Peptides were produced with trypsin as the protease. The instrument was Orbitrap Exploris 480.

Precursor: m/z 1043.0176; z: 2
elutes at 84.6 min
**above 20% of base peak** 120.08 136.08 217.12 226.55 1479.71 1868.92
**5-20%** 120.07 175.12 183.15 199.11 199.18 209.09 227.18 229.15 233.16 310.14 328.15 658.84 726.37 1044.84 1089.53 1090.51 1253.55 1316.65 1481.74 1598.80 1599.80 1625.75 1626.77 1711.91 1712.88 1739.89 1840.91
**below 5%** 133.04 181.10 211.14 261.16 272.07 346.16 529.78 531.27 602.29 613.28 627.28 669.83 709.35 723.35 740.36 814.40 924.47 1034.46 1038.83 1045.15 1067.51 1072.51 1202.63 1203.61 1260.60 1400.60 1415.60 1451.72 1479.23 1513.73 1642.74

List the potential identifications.
LIYGGNAREDLGGYFIEPT, 99%

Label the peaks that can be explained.
- 120.07: y1
- 120.08: imm F
- 136.08: imm Y
- 199.11: y2-H2O
- 199.18: a2
- 217.12: y2
- 227.18: b2
- 233.16: internal FI-CO
- 261.16: internal FI
- 328.15: y3-H2O
- 346.16: y3
- 658.84: b13^2
- 740.36: b14^2
- 1072.51: b10-NH3
- 1089.53: b10
- 1202.63: b11
- 1316.65: b13
- 1451.72: a14
- 1479.71: b14
- 1598.80: a15
- 1599.80: a15+i
- 1626.77: b15
- 1739.89: b16
- 1840.91: a17
- 1868.92: b17

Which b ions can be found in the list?
b2, b10, b11, b13, b14, b15, b16 and b17.

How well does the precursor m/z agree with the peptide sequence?
Using the theoretical m/z of 1043.0180, one obtains an error of -0.4 ppm.

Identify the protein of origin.
L-glutamate gamma-semialdehyde dehydrogenase (Ferpe_1995, H9UEV0), residues 392 to 410.